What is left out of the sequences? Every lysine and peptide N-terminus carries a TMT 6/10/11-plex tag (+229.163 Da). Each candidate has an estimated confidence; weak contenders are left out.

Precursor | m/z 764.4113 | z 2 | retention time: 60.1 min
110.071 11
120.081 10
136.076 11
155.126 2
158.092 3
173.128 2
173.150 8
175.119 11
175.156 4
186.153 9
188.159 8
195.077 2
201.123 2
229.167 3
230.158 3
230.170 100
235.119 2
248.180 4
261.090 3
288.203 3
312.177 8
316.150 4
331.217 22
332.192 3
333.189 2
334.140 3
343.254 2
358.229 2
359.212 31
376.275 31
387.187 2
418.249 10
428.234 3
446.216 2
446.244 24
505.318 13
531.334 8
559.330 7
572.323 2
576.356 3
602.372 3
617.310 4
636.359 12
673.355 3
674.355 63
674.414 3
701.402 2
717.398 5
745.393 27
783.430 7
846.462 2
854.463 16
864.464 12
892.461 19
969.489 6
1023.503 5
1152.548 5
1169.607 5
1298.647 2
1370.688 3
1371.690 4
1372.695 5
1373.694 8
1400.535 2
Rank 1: ESLDAFMEK
Confidence in the match: near certain, 99%
PTMs: only the fixed ones
Mass error: +1.6 ppm
Bond coverage: 8 of 8
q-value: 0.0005
Source protein: argininosuccinate synthase (KIW84_054050, A0A9D4WWL8)
Species: Pisum sativum
Observed mass: 1526.808 Da
Peak labels:
110.071 11 none
120.081 10 imm. F
136.076 11 none
155.126 2 none
158.092 3 none
173.128 2 internal SL-CO
173.150 8 none
175.119 11 none
175.156 4 none
186.153 9 none
188.159 8 none
195.077 2 none
201.123 2 internal SL
229.167 3 none
230.158 3 none
230.170 100 intact tag
235.119 2 none
248.180 4 none
261.090 3 internal ME
288.203 3 none
312.177 8 none
316.150 4 internal SLD
331.217 22 a1
332.192 3 none
333.189 2 none
334.140 3 internal DAF
343.254 2 none
358.229 2 none
359.212 31 b1
376.275 31 y1
387.187 2 internal SLDA
418.249 10 a2
428.234 3 b2-H2O
446.216 2 none
446.244 24 b2
505.318 13 y2
531.334 8 a3
559.330 7 b3
572.323 2 none
576.356 3 none
602.372 3 none
617.310 4 none
636.359 12 y3
673.355 3 none
674.355 63 b4
674.414 3 none
701.402 2 none
717.398 5 a5
745.393 27 b5
783.430 7 y4
846.462 2 none
854.463 16 y5
864.464 12 a6
892.461 19 b6
969.489 6 y6
1023.503 5 b7
1152.548 5 b8
1169.607 5 y8
1298.647 2 none
1370.688 3 none
1371.690 4 none
1372.695 5 none
1373.694 8 none
1400.535 2 none

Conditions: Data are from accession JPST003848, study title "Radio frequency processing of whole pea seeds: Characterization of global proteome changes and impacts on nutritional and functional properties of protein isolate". The sample was sourced from Lathyrus oleraceus subsp. oleraceus. The sample: material: seed protein isolate. Digestion of the proteins employed trypsin. The spectra come from Q Exactive, and fragmentation was by HCD.